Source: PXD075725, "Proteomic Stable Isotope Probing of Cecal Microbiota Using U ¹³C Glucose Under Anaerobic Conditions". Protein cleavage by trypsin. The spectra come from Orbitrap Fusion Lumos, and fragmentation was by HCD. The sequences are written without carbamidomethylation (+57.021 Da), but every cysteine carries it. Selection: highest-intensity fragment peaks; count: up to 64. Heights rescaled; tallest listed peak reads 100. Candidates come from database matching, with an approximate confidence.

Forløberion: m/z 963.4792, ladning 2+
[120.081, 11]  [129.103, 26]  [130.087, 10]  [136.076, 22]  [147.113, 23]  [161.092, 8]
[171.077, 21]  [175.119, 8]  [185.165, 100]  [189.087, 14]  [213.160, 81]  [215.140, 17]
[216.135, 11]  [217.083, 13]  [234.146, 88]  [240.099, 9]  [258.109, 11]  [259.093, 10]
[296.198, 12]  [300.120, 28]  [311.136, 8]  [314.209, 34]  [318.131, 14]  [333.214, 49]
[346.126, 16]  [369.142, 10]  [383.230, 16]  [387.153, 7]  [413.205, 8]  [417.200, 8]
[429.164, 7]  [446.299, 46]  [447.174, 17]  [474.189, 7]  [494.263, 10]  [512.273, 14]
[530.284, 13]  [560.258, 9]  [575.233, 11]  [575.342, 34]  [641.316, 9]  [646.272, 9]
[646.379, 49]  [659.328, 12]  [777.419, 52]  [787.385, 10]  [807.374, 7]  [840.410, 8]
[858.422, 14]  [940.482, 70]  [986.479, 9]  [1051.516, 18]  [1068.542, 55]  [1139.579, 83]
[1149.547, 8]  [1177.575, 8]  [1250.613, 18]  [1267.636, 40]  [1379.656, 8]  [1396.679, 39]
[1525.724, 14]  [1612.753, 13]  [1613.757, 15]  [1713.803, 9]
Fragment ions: 147.113 y1 +K, 234.146 y2 +S, 333.214 y3 +V, 446.299 y4 +L, 575.342 y5 +E, 646.379 y6 +A, 777.419 y7 +M, 940.482 y8 +Y, 1068.542 y9 +Q, 1139.579 y10 +A, 1267.636 y11 +Q, 1396.679 y12 +E, 1525.724 y13 +E, 1612.753 y14 +S, 1713.803 y15 +T, 213.160 b2 +VL, 314.209 b3 +T, 530.284 b5 +SE, 659.328 b6 +E, 787.385 b7 +Q, 858.422 b8 +A, 986.479 b9 +Q, 1149.547 b10 +Y, 129.103 y1-H2O, 130.087 y1-NH3, 216.135 y2-H2O, 1051.516 y9-NH3, 1250.613 y11-NH3, 1379.656 y12-NH3, 296.198 b3-H2O, 383.230 b4-H2O, 512.273 b5-H2O, 641.316 b6-H2O, 840.410 b8-H2O, 185.165 a2, 161.092 TS-CO internal, 171.077 TS-H2O internal, 189.087 TS internal, 215.140 LT internal, 217.083 SE internal, 240.099 EQ-H2O internal, 258.109 EQ internal, 259.093 EE internal, 300.120 TSE-H2O internal, 318.131 TSE internal, 346.126 SEE internal, 369.142 EEQ-H2O internal, 387.153 EEQ internal, 447.174 TSEE internal, 136.076 imm. Y, 1613.757 y14 M+1
Ranked matches:
  VLTSEEQAQYMAELVSK - confident, 99%
Modifications: none; Chemical formula: C83H136N20O30S; Explained intensity: 92%; Cleavages seen: 15 of 16; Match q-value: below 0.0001; Order taken from the database: V1-L2